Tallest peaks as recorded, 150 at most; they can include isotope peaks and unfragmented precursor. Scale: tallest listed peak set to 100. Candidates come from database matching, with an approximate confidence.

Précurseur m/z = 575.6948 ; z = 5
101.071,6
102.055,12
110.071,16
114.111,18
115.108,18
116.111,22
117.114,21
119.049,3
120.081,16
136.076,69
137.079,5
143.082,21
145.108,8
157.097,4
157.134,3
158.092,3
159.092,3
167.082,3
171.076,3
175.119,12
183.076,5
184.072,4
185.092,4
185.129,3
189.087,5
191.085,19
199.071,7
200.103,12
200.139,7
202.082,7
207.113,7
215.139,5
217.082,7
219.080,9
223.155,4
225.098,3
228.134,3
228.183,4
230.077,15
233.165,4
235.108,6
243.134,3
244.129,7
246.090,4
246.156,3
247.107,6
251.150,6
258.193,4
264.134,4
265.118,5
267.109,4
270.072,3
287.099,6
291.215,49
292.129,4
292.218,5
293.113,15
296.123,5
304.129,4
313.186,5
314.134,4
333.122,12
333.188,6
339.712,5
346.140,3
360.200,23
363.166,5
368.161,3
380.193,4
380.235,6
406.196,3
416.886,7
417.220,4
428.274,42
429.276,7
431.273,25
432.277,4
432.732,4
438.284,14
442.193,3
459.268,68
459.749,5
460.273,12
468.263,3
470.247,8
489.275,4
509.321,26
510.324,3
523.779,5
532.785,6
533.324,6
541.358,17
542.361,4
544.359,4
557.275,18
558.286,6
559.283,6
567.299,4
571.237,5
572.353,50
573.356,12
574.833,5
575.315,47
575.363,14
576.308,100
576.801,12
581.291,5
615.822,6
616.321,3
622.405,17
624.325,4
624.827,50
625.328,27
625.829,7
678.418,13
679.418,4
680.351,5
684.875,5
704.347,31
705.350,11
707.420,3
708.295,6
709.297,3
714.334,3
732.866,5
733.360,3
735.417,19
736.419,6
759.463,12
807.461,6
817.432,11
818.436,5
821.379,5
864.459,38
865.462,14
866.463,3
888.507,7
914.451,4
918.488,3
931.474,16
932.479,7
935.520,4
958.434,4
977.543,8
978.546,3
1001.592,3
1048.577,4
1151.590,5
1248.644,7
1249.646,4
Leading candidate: (itraq4)-TNVLYELAQYASEPSEQEHLHK(itraq4)
Assignment confidence: confident
Modifications: an iTRAQ 4-plex tag on the N-terminus and an iTRAQ 4-plex tag on K22 | Elemental formula: C122[13C]6H196N32[15N]2O41 | Theoretical neutral mass: 2873.4439 Da | Matched intensity: 60% | Protein's organism: Mus musculus | Precursor neutral mass: 2873.438 Da
Fragment assignments: 101.071 imm Q | 102.055 imm E | 110.071 imm H | 114.111 reporter ion | 115.108 reporter ion | 116.111 reporter ion | 117.114 reporter ion | 136.076 imm Y | 137.079 imm Y isotope | 145.108 whole tag | 157.097 int PS-CO | 157.134 int LA-CO | 167.082 int PS-H2O | 185.092 int PS | 185.129 int LA | 189.087 int SE-CO | 199.071 int SE-H2O | 200.103 int AQ | 207.113 int YA-CO | 215.139 int EL-CO | 217.082 int SE | 223.155 int HL-CO | 235.108 int YA | 243.134 int EL | 246.156 b1 | 251.150 int HL | 264.134 int QY-CO | 265.118 int YE-CO | 267.109 int EH | 291.215 y1 | 292.129 int QY | 292.218 y1 isotope | 293.113 int YE | 296.123 int SEP-H2O | 313.186 int LAQ | 314.134 int SEP | 339.712 y4++ | 360.200 b2 | 363.166 int AQY | 380.193 int EHL | 406.196 int LYE | 416.886 y9+++ | 417.220 y9+++ isotope | 428.274 y2 | 429.276 y2 isotope | 431.273 a3 | 432.277 a3 isotope | 442.193 int PSEQ | 459.268 b3 | 459.749 y6-NH3++ | 460.273 b3 isotope | 468.263 y6++ | 523.779 y7-H2O++ | 532.785 y7++ | 541.358 y3 | 542.361 y3 isotope | 544.359 a4 | 567.299 y8-H2O++ | 571.237 int PSEQE | 572.353 b4 | 573.356 b4 isotope | 615.822 y9-H2O++ | 616.321 y9-H2O++ isotope | 624.827 y9++ | 625.328 y9++ isotope | 625.829 y9++ 2nd isotope | 678.418 y4 | 679.418 y4 isotope | 707.420 a5 | 708.295 int PSEQEH | 709.297 int PSEQEH isotope | 732.866 y11++ | 735.417 b5 | 736.419 b5 isotope | 807.461 y5 | 864.459 b6 | 865.462 b6 isotope | 866.463 b6 2nd isotope | 918.488 y6-NH3 | 935.520 y6 | 977.543 b7 | 978.546 b7 isotope | 1048.577 b8 | 1151.590 y8 | 1248.644 y9 | 1249.646 y9 isotope

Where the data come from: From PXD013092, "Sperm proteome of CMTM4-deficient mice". Sample from Mus musculus. Conditions of this sample: material: sperm; itraq mix: Cmtm4 knockout and wild type. The proteins underwent trypsin digestion. Instrument used: Q Exactive.